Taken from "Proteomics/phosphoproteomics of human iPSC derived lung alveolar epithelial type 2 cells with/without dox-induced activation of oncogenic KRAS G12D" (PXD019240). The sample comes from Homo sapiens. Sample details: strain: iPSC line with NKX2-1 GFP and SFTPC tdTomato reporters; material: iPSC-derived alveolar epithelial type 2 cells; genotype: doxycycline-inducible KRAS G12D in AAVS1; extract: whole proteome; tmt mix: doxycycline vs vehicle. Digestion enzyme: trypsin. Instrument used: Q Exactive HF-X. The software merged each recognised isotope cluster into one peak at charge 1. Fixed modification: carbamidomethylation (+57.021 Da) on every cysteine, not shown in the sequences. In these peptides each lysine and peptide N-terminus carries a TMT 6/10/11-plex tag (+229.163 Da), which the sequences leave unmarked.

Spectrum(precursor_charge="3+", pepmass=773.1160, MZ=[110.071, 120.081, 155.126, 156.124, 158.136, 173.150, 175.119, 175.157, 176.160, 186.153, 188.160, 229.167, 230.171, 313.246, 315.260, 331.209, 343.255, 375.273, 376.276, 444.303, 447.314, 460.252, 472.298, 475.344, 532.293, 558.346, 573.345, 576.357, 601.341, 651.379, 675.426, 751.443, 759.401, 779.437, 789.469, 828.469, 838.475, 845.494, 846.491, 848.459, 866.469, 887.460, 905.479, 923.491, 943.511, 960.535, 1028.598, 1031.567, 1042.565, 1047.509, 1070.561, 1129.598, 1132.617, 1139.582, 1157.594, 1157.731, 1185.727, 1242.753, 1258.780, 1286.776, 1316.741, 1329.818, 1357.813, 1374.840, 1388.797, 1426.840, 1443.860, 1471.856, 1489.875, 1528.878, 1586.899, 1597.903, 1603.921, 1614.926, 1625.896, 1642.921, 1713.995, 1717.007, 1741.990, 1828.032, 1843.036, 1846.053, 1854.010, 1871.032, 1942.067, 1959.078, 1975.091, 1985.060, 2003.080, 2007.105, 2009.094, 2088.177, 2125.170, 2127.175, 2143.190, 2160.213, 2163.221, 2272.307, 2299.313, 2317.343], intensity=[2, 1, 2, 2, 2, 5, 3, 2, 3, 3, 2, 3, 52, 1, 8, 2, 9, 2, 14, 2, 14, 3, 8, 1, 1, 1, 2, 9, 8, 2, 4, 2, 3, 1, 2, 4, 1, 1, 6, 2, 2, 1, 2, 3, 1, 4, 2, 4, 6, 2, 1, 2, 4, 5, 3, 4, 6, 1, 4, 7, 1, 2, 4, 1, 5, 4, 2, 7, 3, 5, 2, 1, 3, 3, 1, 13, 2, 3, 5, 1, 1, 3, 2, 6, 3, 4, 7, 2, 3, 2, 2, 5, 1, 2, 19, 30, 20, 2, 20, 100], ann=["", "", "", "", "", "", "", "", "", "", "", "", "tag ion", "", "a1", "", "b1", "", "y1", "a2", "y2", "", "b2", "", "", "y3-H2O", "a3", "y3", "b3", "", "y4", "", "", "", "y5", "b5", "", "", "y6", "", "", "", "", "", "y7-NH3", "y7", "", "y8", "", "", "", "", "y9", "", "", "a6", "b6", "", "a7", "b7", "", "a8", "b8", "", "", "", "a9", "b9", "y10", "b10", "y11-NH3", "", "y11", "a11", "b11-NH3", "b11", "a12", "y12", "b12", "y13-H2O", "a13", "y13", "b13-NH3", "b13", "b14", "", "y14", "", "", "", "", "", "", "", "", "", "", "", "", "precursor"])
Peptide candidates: {"IEELNKTANGNVEAK": "99%"}
Modified residues: only the fixed ones
Molecular formula: C92[13C]12H176N23[15N]3O32
Calculated monoisotopic mass: 2316.3258 Da
Share of listed intensity explained: 63%
Backbone bonds with an ion: 14 of 14
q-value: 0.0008
Neutral mass: 2316.326 Da
Residues whose order the peaks leave open: none